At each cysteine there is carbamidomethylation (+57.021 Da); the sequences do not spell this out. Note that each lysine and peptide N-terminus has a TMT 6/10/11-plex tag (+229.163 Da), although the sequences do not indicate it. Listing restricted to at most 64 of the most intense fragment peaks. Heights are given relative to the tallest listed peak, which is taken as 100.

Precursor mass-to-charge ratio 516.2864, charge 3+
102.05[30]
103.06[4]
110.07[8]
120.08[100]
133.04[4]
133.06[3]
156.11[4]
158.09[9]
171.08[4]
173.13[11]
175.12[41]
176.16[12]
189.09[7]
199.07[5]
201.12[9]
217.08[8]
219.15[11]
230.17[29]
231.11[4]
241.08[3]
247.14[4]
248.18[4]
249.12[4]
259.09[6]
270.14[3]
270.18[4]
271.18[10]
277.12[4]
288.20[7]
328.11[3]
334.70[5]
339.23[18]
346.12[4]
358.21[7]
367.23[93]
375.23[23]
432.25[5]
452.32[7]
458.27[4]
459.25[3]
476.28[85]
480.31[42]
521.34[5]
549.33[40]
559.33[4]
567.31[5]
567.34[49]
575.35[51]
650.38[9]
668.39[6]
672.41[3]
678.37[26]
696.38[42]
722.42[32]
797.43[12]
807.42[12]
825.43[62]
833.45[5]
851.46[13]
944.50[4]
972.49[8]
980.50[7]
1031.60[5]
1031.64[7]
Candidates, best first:
* HLSEEFVTSIR (prob. 99%)
Modifications: only the fixed ones
Elemental formula: C66[13C]4H112N17[15N]O21
Calculated monoisotopic mass: 1545.8354 Da
Precursor error: +1.3 ppm
Share of listed intensity explained: 91%
Bond coverage: 10 of 10
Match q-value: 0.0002
Source protein: Anoctamin (NEMVEDRAFT_v1g30680, A7RKU9)
Residues: 88-98
Observed mass: 1545.837 Da
Order taken from the database: none
Annotated peaks: [(102.05, "E immonium"), (110.07, "H immonium"), (120.08, "F immonium"), (158.09, "y1-NH3"), (171.08, "TS-H2O internal"), (173.13, "LS-CO internal"), (175.12, "y1"), (189.09, "TS internal"), (199.07, "SE-H2O internal"), (201.12, "LS internal"), (217.08, "SE internal"), (219.15, "FV-CO internal"), (230.17, "cleaved tag"), (241.08, "EE-H2O internal"), (247.14, "FV internal"), (249.12, "EF-CO internal"), (259.09, "EE internal"), (271.18, "y2-NH3"), (277.12, "EF internal"), (288.20, "y2"), (328.11, "SEE-H2O internal"), (339.23, "a1"), (346.12, "SEE internal"), (358.21, "y3-NH3"), (367.23, "b1"), (375.23, "y3"), (452.32, "a2"), (458.27, "y4-H2O"), (459.25, "y4-NH3"), (476.28, "y4"), (480.31, "b2"), (549.33, "b3-H2O"), (567.34, "b3"), (575.35, "y5"), (668.39, "a4"), (678.37, "b4-H2O"), (696.38, "b4"), (722.42, "y6"), (797.43, "a5"), (807.42, "b5-H2O"), (825.43, "b5"), (833.45, "y7-H2O"), (851.46, "y7"), (944.50, "a6"), (972.49, "b6"), (980.50, "y8")]

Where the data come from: Biological source: Nematostella vectensis. Sample conditions: material: decellularized mesoglea (extracellular matrix). The digest was prepared with trypsin. Tandem mass spectra were obtained on Q Exactive.